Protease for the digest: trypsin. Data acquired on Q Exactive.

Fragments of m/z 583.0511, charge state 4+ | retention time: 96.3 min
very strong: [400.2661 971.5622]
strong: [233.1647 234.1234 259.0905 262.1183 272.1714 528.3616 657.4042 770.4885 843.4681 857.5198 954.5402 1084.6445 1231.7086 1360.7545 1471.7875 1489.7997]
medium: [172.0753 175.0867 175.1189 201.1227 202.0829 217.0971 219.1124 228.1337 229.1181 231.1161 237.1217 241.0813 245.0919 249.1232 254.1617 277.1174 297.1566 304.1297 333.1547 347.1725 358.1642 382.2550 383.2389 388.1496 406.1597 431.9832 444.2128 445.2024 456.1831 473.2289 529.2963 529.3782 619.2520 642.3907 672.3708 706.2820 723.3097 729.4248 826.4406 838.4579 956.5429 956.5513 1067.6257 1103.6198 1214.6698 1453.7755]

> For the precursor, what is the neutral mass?
It is 2328.175 Da, since (m/z − 1.00728) × 4 gives that value.

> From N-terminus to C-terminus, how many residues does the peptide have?
The peptide is 20 residues long.

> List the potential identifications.
NFAGTYSVEEFINSLEKPRK [almost certain, 99%]

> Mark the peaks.
201.1227 → int(SL)
202.0829 → int(NS)
219.1124 → int(FA)
228.1337 → int(IN)
229.1181 → int(VE)
234.1234 → a(2)
241.0813 → int(EE-H2O)
245.0919 → b(2)-NH3
249.1232 → int(EF-CO)
254.1617 → int(PR)
259.0905 → int(EE)
262.1183 → b(2)
277.1174 → int(EF)
333.1547 → b(3)
382.2550 → y(3)-H2O
383.2389 → y(3)-NH3
388.1496 → int(EEF-H2O)
400.2661 → y(3)
406.1597 → int(EEF)
528.3616 → y(4)
657.4042 → y(5)
672.3708 → y(11)-NH3^2+
723.3097 → b(7)-H2O
770.4885 → y(6)
838.4579 → y(14)^2+
857.5198 → y(7)
954.5402 → y(8)-NH3
971.5622 → y(8)
1067.6257 → y(9)-NH3
1084.6445 → y(9)
1231.7086 → y(10)
1360.7545 → y(11)
1471.7875 → y(12)-H2O
1489.7997 → y(12)